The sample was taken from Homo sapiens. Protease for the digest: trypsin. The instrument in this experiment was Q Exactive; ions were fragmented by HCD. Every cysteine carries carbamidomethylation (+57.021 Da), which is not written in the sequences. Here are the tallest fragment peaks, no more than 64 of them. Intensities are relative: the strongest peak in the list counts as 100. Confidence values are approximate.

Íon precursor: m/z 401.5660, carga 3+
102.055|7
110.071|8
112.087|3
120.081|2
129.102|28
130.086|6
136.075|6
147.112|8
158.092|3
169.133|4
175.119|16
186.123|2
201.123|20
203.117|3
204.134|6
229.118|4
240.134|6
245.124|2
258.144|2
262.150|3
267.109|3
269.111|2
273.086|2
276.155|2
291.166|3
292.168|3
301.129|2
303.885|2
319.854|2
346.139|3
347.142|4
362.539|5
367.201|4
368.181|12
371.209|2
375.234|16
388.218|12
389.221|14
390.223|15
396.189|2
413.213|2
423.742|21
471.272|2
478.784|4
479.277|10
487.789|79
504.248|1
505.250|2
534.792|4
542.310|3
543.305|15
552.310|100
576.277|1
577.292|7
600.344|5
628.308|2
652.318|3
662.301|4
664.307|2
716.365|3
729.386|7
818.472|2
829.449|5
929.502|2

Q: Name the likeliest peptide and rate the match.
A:
1. VEKLRSDLSR - almost certain, 99%

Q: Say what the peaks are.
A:
y1 175.119
y2 262.150
y3 375.234
y5 577.292
y6^2+ 367.201
y7^2+ 423.742
y8^2+ 487.789
y9^2+ 552.310
b2 229.118
b8^2+ 471.272
y1-17 158.092
y2-17 245.124
y6-17 716.365
y7-17 829.449
y8-18^2+ 478.784
y8-17^2+ 479.277
y9-18^2+ 543.305
a2 201.123
internal EK-18 240.134
internal EK 258.144
Imm-E 102.055
Imm-R-17 112.087

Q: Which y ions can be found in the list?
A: y1, y2, y3, y5, y6, y7, y8 and y9.

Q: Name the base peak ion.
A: Peak at m/z 552.310, assigned y9^2+: the last 9 residues (EKLRSDLSR), charge 2+.

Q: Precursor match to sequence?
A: Referenced to the computed m/z of 401.5666, the error is -1.4 ppm.